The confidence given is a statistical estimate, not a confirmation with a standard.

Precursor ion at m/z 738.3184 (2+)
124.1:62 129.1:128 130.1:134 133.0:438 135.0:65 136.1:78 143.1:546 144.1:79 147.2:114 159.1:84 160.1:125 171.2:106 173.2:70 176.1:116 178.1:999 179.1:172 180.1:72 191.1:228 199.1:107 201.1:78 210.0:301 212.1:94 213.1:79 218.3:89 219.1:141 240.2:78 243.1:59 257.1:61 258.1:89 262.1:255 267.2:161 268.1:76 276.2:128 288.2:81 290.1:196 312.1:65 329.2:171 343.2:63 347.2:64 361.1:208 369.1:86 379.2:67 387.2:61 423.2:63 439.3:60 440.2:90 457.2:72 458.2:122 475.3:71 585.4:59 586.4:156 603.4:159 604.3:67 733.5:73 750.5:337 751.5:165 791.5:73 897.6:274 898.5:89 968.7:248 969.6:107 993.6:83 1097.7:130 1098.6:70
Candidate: SMC(cam)EAFFQQEAK, confident
Formula: C63H94N16O21S2
Calculated mass: 1474.6221 Da
Explained intensity: 37%
Backbone bonds with an ion: 10 of 11
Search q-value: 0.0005
Precursor neutral mass: 1474.622 Da
Specificity: one end was not made by the enzyme
Marked peaks: y6 (750.5) | y7 (897.6) | y8 (968.7) | a2 (191.1) | b3-H2O (361.1) | y3-H2O (329.2) | y6+i (751.5) | y5 (603.4) | y5-NH3 (586.4) | b2 (219.1) | y1-NH3 (130.1) | y9 (1097.7) | y1-H2O (129.1) | y1 (147.2) | y8+i (969.6) | y7+i (898.5) | y2 (218.3) | y6-NH3 (733.5) | y4 (475.3) | y9+i (1098.6) | b3 (379.2) | y5+i (604.3) | y3 (347.2) | y5-H2O (585.4)

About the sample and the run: The protease here was trypsin. The data were collected using HCD fragmentation. Fragment m/z values are accurate only to about 0.5.